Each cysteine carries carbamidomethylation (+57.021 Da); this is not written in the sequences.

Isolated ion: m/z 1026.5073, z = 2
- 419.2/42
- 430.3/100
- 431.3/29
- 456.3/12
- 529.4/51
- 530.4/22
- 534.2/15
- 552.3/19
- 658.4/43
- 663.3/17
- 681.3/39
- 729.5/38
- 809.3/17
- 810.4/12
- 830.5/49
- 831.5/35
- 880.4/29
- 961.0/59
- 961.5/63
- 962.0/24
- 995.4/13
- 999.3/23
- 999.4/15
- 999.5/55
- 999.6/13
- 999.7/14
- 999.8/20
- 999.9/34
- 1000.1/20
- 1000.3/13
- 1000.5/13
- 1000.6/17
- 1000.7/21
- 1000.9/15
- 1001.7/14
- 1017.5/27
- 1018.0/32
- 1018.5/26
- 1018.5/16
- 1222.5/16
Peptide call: TDSFTEQADQVTAEVGKLL (almost certain)
Modified residues: none
Formula: C88H142N22O34
Calculated mass: 2051.0059 Da
Mass error: -2.8 ppm
Share of listed intensity explained: 52%
Cleavages seen: 11 of 18
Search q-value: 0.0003
Species: Homo sapiens
Measured neutral mass: 2051.000 Da
Stretches of unproven order: T1-T5, Q10-V11, G16-L18
What each peak is:
430.3 y4
431.3 y4 13C
529.4 y5
530.4 y5 13C
534.2 b5-H2O
552.3 b5
658.4 y6
663.3 b6-H2O
681.3 b6
729.5 y7
809.3 b7
830.5 y8
880.4 b8
961.0 b18++
995.4 b9
1018.0 p-H2O++
1222.5 b11

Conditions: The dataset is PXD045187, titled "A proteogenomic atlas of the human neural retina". Species of origin: Homo sapiens. Sample conditions: material: neural retina; clinical group: healthy (no visual impairment). enzyme=chymotrypsin. The experiment used timsTOF Pro 2 as its mass spectrometer. Fragment m/z values are accurate only to about 0.5.